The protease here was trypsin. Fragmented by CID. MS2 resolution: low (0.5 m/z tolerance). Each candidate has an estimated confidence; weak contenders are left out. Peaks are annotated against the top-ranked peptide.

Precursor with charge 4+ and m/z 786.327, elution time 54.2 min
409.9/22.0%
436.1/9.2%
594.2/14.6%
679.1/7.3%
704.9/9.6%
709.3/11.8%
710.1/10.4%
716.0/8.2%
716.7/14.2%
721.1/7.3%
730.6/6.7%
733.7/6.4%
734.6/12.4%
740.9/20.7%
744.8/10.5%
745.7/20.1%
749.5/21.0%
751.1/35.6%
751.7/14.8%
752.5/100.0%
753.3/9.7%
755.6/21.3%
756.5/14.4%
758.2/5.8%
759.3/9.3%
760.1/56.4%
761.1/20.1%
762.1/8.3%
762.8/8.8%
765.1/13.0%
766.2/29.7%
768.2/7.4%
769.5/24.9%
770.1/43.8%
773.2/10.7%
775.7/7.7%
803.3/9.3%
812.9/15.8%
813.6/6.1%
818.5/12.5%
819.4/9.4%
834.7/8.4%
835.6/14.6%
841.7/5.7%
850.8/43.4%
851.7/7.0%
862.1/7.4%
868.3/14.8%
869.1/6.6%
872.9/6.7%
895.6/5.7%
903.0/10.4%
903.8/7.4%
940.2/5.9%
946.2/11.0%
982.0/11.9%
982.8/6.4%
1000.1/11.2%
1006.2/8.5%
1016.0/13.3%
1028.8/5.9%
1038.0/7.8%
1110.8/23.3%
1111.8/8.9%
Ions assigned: nothing assigned
Hits: no peptide assigned